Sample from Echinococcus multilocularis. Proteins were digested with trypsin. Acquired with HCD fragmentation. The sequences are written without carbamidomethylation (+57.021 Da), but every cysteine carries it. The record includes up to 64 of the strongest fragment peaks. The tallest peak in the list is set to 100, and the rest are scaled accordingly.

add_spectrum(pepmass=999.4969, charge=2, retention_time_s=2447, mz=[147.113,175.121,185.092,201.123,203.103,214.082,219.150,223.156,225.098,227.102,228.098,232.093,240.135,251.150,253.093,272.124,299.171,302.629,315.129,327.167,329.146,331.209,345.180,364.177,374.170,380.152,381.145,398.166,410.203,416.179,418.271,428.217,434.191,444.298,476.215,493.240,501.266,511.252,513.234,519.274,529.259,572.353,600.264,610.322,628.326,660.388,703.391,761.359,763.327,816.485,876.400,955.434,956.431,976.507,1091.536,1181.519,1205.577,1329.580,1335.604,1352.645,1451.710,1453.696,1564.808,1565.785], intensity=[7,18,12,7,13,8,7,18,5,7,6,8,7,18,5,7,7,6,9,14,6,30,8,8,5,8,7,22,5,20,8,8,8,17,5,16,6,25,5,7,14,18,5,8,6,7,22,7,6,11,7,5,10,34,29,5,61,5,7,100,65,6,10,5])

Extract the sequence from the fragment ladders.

The neutral mass calculated from the precursor m/z 999.4969 and charge 2+ is 1996.979 Da.

y series from the C-terminal end, starting value H2O + H+ (19.018):
y1 175.121: +156.103 = R
y? 331.209: +156.088 = a gap that could be R, or G + V
y? 444.298: +113.089 = L/I
y? 572.353: +128.055 = Q
y? 703.391: +131.038 = M
y? 816.485: +113.094 = L/I
y? 976.507: +160.022 = C(+57.02)
y? 1091.536: +115.029 = D
y? 1205.577: +114.041 = N
y? 1352.645: +147.068 = F
y? 1451.710: +99.065 = V
y? 1564.808: +113.098 = L/I
From the final y ion to the whole peptide (MH+): 433.18 = a stretch of undetermined residues

b series | from N-terminus | start H+ (1.007):
b2 203.103: +202.096 = a gap that could be A + M, or T + T
b? 434.191: +231.088 = a stretch of undetermined residues

From these steps alone: [gap 202.096][gap 231.088]LVFNDCLMQL[gap 156.088]R. Read L as L or I.

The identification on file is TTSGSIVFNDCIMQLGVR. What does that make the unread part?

202.096 Da is TT, whose residues add up to 202.095.
231.088 Da is SGS, whose residues add up to 231.086.
156.088 Da is GV, whose residues add up to 156.090.
Total: 1996.971 Da calculated, 1996.979 Da from the precursor.

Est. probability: 0.99
Annotated peaks: {"y1+": 175.121, "b2-H2O+": 185.092, "int(SI)": 201.123, "b2+": 203.103, "int(SGS-H2O)": 214.082, "int(SGS)": 232.093, "b3-H2O+": 272.124, "int(QLG)": 299.171, "b4-H2O+": 329.146, "y3+": 331.209, "int(SGSI)": 345.180, "b5-H2O+": 416.179, "b5+": 434.191, "y4+": 444.298, "int(VFND)": 476.215, "b6-H2O+": 529.259, "y5+": 572.353, "b7-H2O+": 628.326, "y6+": 703.391, "y7+": 816.485, "y8+": 976.507, "y9+": 1091.536, "y10+": 1205.577, "y11-NH3+": 1335.604, "y11+": 1352.645, "y12+": 1451.710, "y13+": 1564.808}